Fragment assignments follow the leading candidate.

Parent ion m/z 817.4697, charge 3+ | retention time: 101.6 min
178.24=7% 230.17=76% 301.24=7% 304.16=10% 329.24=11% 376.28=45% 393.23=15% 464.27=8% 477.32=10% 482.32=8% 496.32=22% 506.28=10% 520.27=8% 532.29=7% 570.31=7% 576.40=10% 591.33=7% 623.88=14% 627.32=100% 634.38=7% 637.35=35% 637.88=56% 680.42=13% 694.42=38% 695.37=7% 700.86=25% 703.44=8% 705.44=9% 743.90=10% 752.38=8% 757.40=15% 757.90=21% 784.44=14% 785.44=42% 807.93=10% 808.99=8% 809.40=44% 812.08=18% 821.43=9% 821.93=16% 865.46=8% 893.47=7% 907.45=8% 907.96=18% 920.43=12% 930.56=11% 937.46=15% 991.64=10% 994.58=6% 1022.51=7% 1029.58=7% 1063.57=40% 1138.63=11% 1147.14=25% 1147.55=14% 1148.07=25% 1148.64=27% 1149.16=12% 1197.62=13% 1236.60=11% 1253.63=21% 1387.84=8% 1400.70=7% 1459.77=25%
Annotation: 230.17 tag ion, 376.28 y1, 393.23 b1, 464.27 b2, 496.32 b5(2+), 532.29 y7(2+), 576.40 y3, 634.38 b4, 637.88 b8(2+), 694.42 b9(2+), 705.44 y4, 865.46 y5, 991.64 b5, 1029.58 y15(2+), 1063.57 y7, 1387.84 b9, 1459.77 y11
Candidates:
- [TMT6plex]-YAGLK[TMT6plex]PGELPTC[Carbamidomethyl]ESLK[TMT6plex] [firm]
Monoisotopic mass: 2449.3859 Da; Mass error: +0.6 ppm; Measured neutral mass: 2449.387 Da; Residues the ladder does not order: G3-L4, P6-E8, P10-T11, S14-L15
Likely interfering peptide: [TMT6plex]-YYRPTEVDFLQGDC[Carbamidomethyl]TK[TMT6plex]/3 at m/z 817.42, with 477.32 y2, 637.35 y3, 752.38 y4, 809.40 y5, 937.46 y6, 1197.62 y8, 1253.63 b8, 1400.70 b9

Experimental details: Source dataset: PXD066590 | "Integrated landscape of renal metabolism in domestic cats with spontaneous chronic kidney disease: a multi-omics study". In terms of species, the sample is from Felis catus. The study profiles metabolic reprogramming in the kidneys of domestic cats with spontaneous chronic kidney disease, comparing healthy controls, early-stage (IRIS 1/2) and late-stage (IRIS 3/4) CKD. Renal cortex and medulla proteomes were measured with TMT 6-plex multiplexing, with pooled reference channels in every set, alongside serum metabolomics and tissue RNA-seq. Conditions of this sample: material: kidney medulla. Digest: trypsin. Instrument | Orbitrap Fusion Lumos.